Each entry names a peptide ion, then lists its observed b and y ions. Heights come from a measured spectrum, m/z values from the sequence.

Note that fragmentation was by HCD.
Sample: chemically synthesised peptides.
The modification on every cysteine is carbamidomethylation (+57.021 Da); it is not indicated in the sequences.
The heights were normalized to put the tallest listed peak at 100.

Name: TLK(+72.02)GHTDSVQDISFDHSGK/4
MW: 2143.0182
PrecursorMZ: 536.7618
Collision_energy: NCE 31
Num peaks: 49
147.113 8 y1+
204.134 8 y2+
214.616 4 y4++
215.139 30 b2+
291.166 20 y3+
305.171 3 b5++
345.664 9 y6++
355.695 1 b6++
389.180 27 y7++
411.535 1 y11+++
413.209 3 b7++
415.255 7 b3+
418.870 1 b11+++
428.225 25 y4+
445.722 11 y8++
456.725 12 b8++
485.576 1 b13+++
503.235 6 y9++
506.259 10 b9++
512.571 1 y14+++
543.252 22 y5+
558.257 11 y15+++
567.265 6 y10++
570.288 9 b10++
609.336 3 b5+
616.799 1 y11++
627.802 13 b11++
643.969 14 y17+++
660.315 1 y12++
681.664 2 y18+++
684.344 1 b12++
690.321 35 y6+
717.828 1 y13++
727.860 1 b13++
768.352 2 y14++
777.353 100 y7+
825.410 3 b7+
836.882 1 y15++
865.392 4 y16++
890.437 12 y8+
912.442 11 b8+
965.451 1 y17++
1005.464 20 y9+
1011.511 10 b9+
1133.522 4 y10+
1139.569 2 b10+
1232.591 1 y11+
1254.596 3 b11+
1535.697 1 y14+

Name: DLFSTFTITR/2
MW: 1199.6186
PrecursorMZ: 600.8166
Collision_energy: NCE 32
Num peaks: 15
175.119 28 y1+
229.118 74 b2+
276.167 12 y2+
369.711 3 y6++
376.187 14 b3+
389.251 13 y3+
463.219 6 b4+
490.298 17 y4+
564.266 2 b5+
637.367 26 y5+
738.414 48 y6+
812.383 3 b7+
825.446 100 y7+
972.515 45 y8+
1026.514 1 b9+

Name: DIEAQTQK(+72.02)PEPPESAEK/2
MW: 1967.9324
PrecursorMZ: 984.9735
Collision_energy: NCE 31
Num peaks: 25
147.113 7 y1+
229.118 20 b2+
276.155 3 y2+
347.193 8 y3+
358.161 26 b3+
429.198 23 b4+
434.225 10 y4+
557.257 8 b5+
563.267 3 y5+
592.296 1 y10++
658.304 6 b6+
660.320 6 y6+
757.373 100 y7+
768.365 6 b13++
786.363 3 b7+
806.397 1 y14++
886.415 6 y8+
983.468 67 y9+
986.479 13 b8+
1083.532 2 b9+
1183.584 12 y10+
1311.643 6 y11+
1412.690 12 y12+
1540.749 1 y13+
1611.786 1 y14+